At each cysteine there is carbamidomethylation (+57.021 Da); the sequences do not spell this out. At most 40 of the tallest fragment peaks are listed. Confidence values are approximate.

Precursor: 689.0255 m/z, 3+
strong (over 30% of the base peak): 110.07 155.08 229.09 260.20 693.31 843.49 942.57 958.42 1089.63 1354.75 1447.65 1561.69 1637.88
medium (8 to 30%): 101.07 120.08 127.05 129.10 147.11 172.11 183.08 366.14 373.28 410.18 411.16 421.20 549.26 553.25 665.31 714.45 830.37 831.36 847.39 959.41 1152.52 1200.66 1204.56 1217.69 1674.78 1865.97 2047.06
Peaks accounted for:
mz,ion
147.11,y(1)
260.20,y(2)
373.28,y(3)
714.45,y(6)
843.49,y(7)
942.57,y(8)
1089.63,y(9)
1217.69,y(10)
1354.75,y(11)
1637.88,y(13)
1865.97,y(16)
129.10,y(1)-18
1200.66,y(10)-17
183.08,b(2)-17
410.18,b(5)-18
411.16,b(5)-17
693.31,b(7)-18
830.37,b(8)-18
831.36,b(8)-17
958.42,b(9)-18
959.41,b(9)-17
553.25,b(10)-18^2
1204.56,b(11)-18
1447.65,b(13)-18
1561.69,b(14)-18
1674.78,b(15)-18
101.07,a(1)
172.11,a(2)
229.09,int(NN)
421.20,int(PWH)
549.26,int(PWHQ)
110.07,imm H
120.08,imm F
Plausible peptides: {"QAGGNPWHQFVENNLILK": "confident"}
Modifications: none; Calculated monoisotopic mass: 2064.0541 Da; Precursor mass error: +0.3 ppm; Cleavages seen: 11 of 17; Observed mass: 2064.055 Da

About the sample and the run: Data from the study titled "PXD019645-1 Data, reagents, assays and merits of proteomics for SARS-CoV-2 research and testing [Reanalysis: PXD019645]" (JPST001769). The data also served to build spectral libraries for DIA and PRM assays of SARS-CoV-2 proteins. Enzymatic digestion was performed using trypsin. Mass spectrometer: Orbitrap Fusion Lumos.